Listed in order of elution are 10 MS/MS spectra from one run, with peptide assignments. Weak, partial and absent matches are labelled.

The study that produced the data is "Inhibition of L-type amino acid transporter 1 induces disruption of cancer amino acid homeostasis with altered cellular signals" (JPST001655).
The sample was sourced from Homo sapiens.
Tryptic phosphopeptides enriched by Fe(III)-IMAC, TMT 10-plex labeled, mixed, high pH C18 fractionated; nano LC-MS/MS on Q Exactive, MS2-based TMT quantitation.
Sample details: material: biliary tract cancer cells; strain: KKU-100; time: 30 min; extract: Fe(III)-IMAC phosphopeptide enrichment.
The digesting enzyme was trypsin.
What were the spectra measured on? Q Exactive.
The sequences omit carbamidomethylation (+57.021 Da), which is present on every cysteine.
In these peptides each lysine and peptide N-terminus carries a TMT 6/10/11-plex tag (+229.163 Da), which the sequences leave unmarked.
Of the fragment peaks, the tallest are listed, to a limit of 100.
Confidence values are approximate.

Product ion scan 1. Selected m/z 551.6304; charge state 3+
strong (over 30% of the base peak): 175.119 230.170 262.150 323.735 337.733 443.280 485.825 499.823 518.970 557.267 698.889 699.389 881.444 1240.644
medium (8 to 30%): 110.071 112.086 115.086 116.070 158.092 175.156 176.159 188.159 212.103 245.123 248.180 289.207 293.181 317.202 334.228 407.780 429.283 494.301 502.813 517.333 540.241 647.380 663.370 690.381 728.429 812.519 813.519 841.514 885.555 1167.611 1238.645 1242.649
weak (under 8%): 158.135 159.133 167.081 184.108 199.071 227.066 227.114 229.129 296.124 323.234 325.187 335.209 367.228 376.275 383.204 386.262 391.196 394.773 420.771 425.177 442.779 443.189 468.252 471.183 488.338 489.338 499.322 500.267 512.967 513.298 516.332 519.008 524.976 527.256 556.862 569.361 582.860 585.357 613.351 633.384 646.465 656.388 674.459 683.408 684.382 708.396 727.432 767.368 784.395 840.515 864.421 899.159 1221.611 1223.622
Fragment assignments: 175.119 (y1) | 262.150 (y2) | 391.196 (y3) | 317.202 (b1) | 674.459 (b2) | 337.733 (b2++) | 386.262 (b3++) | 885.555 (b4) | 443.280 (b4++) | 499.823 (b5++) | 158.092 (y1-NH3) | 245.123 (y2-NH3) | 557.267 (y5-H3PO4) | 784.395 (y7-H3PO4) | 881.444 (y8-H3PO4) | 582.860 (b7-H3PO4++) | 647.380 (b8-H3PO4++) | 289.207 (a1) | 646.465 (a2) | 518.970 (prec-H3PO4+++) | 325.187 (int PNL) | 569.361 (int KPN) | 112.086 (Imm-R-NH3) | 230.170 (whole tag)
Candidate: SKPNLPS(ph)ESR (0.99)
Modifications: phosphorylation on S7
Matched intensity: 45%
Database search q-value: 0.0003
Order taken from the database: P6-S7

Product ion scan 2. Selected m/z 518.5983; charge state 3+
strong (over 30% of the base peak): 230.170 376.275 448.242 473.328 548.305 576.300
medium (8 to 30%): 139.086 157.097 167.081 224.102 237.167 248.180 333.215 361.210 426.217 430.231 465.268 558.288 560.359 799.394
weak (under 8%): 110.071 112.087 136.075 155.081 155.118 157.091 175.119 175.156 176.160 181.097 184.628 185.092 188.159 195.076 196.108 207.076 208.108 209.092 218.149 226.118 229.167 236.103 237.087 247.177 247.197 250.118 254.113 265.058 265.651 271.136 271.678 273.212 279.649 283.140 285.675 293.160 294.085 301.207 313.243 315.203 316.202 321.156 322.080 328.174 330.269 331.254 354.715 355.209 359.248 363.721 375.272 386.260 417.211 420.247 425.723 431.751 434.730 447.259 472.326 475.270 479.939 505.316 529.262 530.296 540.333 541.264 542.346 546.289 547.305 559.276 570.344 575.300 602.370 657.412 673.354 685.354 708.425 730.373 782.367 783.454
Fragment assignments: 376.275 (y1) | 473.328 (y2) | 237.167 (y2++) | 560.359 (y3) | 657.412 (y4) | 361.210 (b1) | 448.242 (b2) | 576.300 (b3) | 673.354 (b4) | 730.373 (b5) | 359.248 (y1-NH3) | 542.346 (y3-H2O) | 271.678 (y3-H2O++) | 363.721 (y5-H3PO4++) | 783.454 (y6-H3PO4) | 430.231 (b2-H2O) | 558.288 (b3-H2O) | 559.276 (b3-NH3) | 799.394 (b6-H3PO4) | 333.215 (a1) | 420.247 (a2) | 548.305 (a3) | 155.081 (int PG) | 157.097 (int PS-CO) | 167.081 (int PS-H2O) | 185.092 (int PS) | 226.118 (int QP) | 265.058 (int S(ph)P) | 283.140 (int QPG) | 322.080 (int PGS(ph)) | 230.170 (whole tag)
Candidate: MSQPGS(ph)PSPK (0.99)
Modifications: phosphorylation on S6
Matched intensity: 68%
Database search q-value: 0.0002
Order taken from the database: none

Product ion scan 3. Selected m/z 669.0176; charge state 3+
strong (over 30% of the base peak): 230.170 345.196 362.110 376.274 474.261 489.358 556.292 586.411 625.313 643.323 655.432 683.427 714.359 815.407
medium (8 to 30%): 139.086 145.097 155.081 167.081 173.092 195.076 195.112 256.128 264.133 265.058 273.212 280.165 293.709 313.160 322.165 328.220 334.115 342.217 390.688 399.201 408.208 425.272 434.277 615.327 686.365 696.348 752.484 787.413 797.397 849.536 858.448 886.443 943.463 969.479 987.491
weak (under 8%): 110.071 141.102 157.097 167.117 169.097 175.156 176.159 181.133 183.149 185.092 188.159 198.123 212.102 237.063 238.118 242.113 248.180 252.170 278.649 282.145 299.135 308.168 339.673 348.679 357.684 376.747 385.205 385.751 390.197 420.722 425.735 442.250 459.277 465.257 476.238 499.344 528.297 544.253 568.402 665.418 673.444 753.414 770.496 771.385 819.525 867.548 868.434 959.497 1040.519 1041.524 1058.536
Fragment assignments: 376.274 (y1) | 489.358 (y2) | 586.411 (y3) | 293.709 (y3++) | 753.414 (y4) | 425.735 (y5++) | 474.261 (y6++) | 345.196 (b1) | 442.250 (b2) | 556.292 (b3) | 643.323 (b4) | 714.359 (b5) | 815.407 (b6) | 886.443 (b7) | 987.491 (b8) | 1058.536 (b9) | 568.402 (y3-H2O) | 655.432 (y4-H3PO4) | 328.220 (y4-H3PO4++) | 752.484 (y5-H3PO4) | 376.747 (y5-H3PO4++) | 849.536 (y6-H3PO4) | 425.272 (y6-H3PO4++) | 465.257 (y6-H2O++) | 625.313 (b4-H2O) | 696.348 (b5-H2O) | 797.397 (b6-H2O) | 868.434 (b7-H2O) | 969.479 (b8-H2O) | 1040.519 (b9-H2O) | 528.297 (a3) | 615.327 (a4) | 686.365 (a5) | 787.413 (a6) | 858.448 (a7) | 959.497 (a8) | 141.102 (int AP-CO) | 145.097 (int AT-CO) | 155.081 (int AT-H2O) | 167.117 (int PP-CO) | 169.097 (int AP) | 173.092 (int AT) | 195.112 (int PP) | 212.102 (int PN) | 237.063 (int PS(ph)-CO) | 265.058 (int PS(ph)) | 299.135 (int PNS) | 362.110 (int PPS(ph)) | 230.170 (whole tag) | 1041.524 (b9-H2O isotope)
Candidate: DPNSATATAPPS(ph)PLK (0.99)
Modifications: phosphorylation on S12
Matched intensity: 69%
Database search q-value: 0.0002
Order taken from the database: none

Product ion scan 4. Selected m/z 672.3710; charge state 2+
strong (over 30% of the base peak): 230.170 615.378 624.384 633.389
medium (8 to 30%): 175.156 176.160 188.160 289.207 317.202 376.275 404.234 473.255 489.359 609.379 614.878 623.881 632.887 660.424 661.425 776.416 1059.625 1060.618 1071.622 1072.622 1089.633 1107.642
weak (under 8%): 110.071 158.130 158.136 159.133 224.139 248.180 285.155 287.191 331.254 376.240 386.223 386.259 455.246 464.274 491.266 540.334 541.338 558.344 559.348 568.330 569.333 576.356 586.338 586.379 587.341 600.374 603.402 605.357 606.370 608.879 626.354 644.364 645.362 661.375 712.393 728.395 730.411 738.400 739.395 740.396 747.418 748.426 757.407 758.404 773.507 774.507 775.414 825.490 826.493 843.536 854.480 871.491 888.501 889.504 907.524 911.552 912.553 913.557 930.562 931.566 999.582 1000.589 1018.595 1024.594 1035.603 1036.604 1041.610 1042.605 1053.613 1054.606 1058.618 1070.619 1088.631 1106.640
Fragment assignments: 376.275 (y1) | 489.359 (y2) | 603.402 (y3) | 660.424 (y4) | 773.507 (y5) | 317.202 (b1) | 404.234 (b2) | 586.379 (y3-NH3) | 386.223 (b2-H2O) | 473.255 (b3-H3PO4) | 586.338 (b4-H3PO4) | 757.407 (b6-H3PO4) | 289.207 (a1) | 376.240 (a2) | 230.170 (whole tag)
Candidate: SSS(ph)LGNLK (0.95)
Modifications: phosphorylation on S3
Matched intensity: 28%
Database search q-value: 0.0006
Order taken from the database: none

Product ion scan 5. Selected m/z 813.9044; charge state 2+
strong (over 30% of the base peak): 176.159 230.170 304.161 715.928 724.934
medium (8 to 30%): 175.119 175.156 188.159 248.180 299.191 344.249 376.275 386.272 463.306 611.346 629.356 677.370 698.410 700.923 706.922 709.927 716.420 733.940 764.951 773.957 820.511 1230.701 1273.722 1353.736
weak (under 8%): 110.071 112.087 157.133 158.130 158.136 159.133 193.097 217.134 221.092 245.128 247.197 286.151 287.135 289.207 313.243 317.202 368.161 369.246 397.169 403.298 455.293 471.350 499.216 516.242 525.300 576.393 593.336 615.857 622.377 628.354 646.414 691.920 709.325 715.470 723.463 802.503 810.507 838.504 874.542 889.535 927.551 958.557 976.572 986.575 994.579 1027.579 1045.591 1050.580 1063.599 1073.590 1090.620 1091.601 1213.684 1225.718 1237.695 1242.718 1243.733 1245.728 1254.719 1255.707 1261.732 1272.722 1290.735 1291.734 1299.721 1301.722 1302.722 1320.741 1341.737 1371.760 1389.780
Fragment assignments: 376.275 (y1) | 463.306 (y2) | 576.393 (y3) | 723.463 (y4) | 820.511 (y5) | 386.272 (b1) | 802.503 (y5-H2O) | 889.535 (y6-H3PO4) | 976.572 (y7-H3PO4) | 455.293 (b2-H3PO4) | 709.325 (b4-H3PO4) | 112.087 (Imm-R-NH3) | 230.170 (whole tag)
Candidate: RS(ph)SS(ph)PFLSK (0.65); else RSS(ph)S(ph)PFLSK (0.15); else RS(ph)S(ph)SPFLSK (0.10)
The site of the modification is ambiguous.

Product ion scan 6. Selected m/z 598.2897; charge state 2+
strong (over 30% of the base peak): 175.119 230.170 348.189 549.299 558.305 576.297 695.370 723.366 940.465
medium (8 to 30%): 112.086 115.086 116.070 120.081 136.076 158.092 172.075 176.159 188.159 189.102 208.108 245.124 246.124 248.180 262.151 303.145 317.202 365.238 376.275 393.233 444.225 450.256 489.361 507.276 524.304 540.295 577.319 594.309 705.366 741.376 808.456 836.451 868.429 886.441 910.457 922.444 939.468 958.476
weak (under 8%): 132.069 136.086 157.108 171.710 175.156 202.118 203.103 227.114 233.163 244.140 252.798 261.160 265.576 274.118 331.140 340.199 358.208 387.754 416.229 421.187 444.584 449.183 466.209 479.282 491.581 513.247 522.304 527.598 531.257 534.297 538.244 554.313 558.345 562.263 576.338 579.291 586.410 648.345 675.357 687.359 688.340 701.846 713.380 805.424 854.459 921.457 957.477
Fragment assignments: 175.119 (y1) | 262.151 (y2) | 522.304 (y4) | 393.233 (b1) | 450.256 (b2) | 507.276 (b3) | 157.108 (y1-H2O) | 158.092 (y1-NH3) | 244.140 (y2-H2O) | 245.124 (y2-NH3) | 358.208 (y3-NH3) | 648.345 (y6-H3PO4) | 705.366 (y7-H3PO4) | 576.297 (b4-H3PO4) | 723.366 (b5-H3PO4) | 836.451 (b6-H3PO4) | 365.238 (a1) | 479.282 (a3) | 549.299 (prec-H3PO4++) | 348.189 (int FLS) | 112.086 (Imm-R-NH3) | 120.081 (Imm-F) | 136.076 (Imm-Y) | 230.170 (whole tag)
Candidate: YGGS(ph)FLSR (0.98)
Modifications: phosphorylation on S4
Matched intensity: 46%
Order taken from the database: F5-L6

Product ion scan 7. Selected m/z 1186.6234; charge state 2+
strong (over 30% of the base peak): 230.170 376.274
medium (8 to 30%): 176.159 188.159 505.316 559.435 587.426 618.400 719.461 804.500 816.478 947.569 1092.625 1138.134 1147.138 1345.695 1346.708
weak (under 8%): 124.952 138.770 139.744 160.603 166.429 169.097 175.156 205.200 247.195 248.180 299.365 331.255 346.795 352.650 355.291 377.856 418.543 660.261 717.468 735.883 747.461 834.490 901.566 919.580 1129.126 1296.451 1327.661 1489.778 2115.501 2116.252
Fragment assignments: 376.274 (y1) | 505.316 (y2) | 618.400 (y3) | 717.468 (y4) | 804.500 (y5) | 1345.695 (y10) | 587.426 (b1) | 747.461 (b2) | 816.478 (b3-H3PO4) | 735.883 (b9-H3PO4++) | 559.435 (a1) | 719.461 (a2) | 230.170 (whole tag) | 1346.708 (y10 isotope)
Candidate: KCS(ph)LPAEEDSVLEK (0.99)
Modifications: phosphorylation on S3
Matched intensity: 58%
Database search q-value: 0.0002
Order taken from the database: S3-L4, P5-D9

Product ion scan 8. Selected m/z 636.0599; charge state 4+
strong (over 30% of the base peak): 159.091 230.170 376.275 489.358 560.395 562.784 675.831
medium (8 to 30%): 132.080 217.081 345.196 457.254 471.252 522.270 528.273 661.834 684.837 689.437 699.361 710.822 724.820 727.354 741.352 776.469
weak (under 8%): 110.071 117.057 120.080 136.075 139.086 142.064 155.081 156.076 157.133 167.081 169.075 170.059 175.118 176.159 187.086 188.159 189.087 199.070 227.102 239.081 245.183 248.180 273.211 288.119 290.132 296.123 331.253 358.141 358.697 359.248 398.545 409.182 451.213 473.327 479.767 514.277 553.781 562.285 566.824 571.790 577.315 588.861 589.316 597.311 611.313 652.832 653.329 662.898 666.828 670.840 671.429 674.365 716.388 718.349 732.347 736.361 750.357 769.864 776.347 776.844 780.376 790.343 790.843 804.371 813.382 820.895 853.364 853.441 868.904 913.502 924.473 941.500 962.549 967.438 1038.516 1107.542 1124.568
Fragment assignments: 376.275 (y1) | 489.358 (y2) | 245.183 (y2++) | 560.395 (y3) | 689.437 (y4) | 776.469 (y5) | 962.549 (y6) | 345.196 (b1) | 716.388 (b4) | 358.697 (b4++) | 941.500 (b7) | 471.252 (b7++) | 528.273 (b8++) | 724.820 (b11++) | 790.343 (b12++) | 359.248 (y1-NH3) | 671.429 (y4-H2O) | 699.361 (b4-NH3) | 853.441 (b6-NH3) | 924.473 (b7-NH3) | 1038.516 (b8-NH3) | 1124.568 (b9-H3PO4) | 562.784 (b9-H3PO4++) | 611.313 (b10-H3PO4++) | 675.831 (b11-H3PO4++) | 741.352 (b12-H3PO4++) | 913.502 (a7) | 155.081 (int PG) | 189.087 (int SE-CO) | 199.070 (int SE-H2O) | 217.081 (int SE) | 227.102 (int PE) | 288.119 (int SEA) | 358.141 (int PEM) | 159.091 (Imm-W) | 230.170 (whole tag) | 790.843 (b12++ isotope)
Candidate: DNTRPGANS(ph)PEMWSEAIK (0.99)
Modifications: phosphorylation on S9
Matched intensity: 65%
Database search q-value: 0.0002
Order taken from the database: N2-R4, P5-A7, S9-E11

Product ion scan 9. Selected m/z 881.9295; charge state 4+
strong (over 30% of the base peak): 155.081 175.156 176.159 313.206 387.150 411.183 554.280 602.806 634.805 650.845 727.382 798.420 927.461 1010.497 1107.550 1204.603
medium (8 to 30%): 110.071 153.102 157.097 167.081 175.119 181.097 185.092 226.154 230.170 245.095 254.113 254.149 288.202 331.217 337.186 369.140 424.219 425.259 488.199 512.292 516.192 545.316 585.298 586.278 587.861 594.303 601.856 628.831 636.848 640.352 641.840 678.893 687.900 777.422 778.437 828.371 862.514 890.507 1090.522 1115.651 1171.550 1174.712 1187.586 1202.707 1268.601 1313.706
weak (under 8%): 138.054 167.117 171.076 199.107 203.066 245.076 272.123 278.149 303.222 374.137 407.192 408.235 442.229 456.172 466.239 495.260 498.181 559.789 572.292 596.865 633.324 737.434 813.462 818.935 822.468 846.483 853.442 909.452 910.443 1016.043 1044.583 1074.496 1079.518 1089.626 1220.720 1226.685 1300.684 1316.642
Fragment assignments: 175.119 (y1) | 288.202 (y2) | 425.259 (y3) | 512.292 (y4) | 640.352 (y5) | 727.382 (y6) | 798.420 (y7) | 927.461 (y8) | 1074.496 (y9) | 1171.550 (y10) | 586.278 (y10++) | 1268.601 (y11) | 634.805 (y11++) | 411.183 (b1) | 594.303 (b8++) | 1300.684 (b9) | 650.845 (b9++) | 777.422 (b12++) | 408.235 (y3-NH3) | 909.452 (y8-H2O) | 910.443 (y8-NH3) | 1010.497 (y9-CH4SO) | 1107.550 (y10-CH4SO) | 554.280 (y10-CH4SO++) | 1204.603 (y11-CH4SO) | 602.806 (y11-CH4SO++) | 778.437 (b5-H3PO4) | 1089.626 (b8-H3PO4) | 545.316 (b8-H3PO4++) | 585.298 (b8-H2O++) | 1202.707 (b9-H3PO4) | 601.856 (b9-H3PO4++) | 641.840 (b9-H2O++) | 678.893 (b11-H3PO4++) | 818.935 (b13-H2O++) | 822.468 (b14-H3PO4++) | 254.113 (int SPS-H2O) | 254.149 (int PGV) | 272.123 (int SPS) | 374.137 (int PM(ox)E) | 387.150 (int PSSD) | 442.229 (int PGVTS) | 466.239 (int PPRD) | 516.192 (int PSSDE) | 110.071 (Imm-H) | 230.170 (whole tag)
Candidate: T(ph)PPRDLPTIPGVTSPSSDEPPM(ox)EASQSHLR (0.98)
Modifications: phosphorylation on T1 and oxidation on M22
Matched intensity: 61%
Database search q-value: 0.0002
Order taken from the database: P2-T8, P10-V12, T13-E19

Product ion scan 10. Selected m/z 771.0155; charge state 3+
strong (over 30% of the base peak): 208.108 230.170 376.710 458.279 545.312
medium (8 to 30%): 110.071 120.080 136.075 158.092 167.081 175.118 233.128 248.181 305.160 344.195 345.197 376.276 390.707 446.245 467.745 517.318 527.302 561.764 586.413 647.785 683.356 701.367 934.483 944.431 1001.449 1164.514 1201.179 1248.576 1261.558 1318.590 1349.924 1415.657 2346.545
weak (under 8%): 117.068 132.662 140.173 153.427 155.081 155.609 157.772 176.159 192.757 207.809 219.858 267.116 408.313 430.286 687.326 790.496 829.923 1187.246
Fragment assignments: 175.118 (y1) | 687.326 (y5) | 944.431 (y7) | 1001.449 (y8) | 1164.514 (y9) | 1261.558 (y10) | 1318.590 (y11) | 1415.657 (y12) | 345.197 (b1) | 458.279 (b2) | 545.312 (b3) | 158.092 (y1-NH3) | 305.160 (y2-NH3) | 527.302 (b3-H2O) | 701.367 (b5-H3PO4) | 430.286 (a2) | 517.318 (a3) | 155.081 (int PG) | 120.080 (Imm-F) | 136.075 (Imm-Y) | 230.170 (whole tag)
Candidate: DLSSS(ph)PPGPYGQEMYAFR (0.75); else DLSS(ph)SPPGPYGQEMYAFR (0.20)
The site of the modification is ambiguous.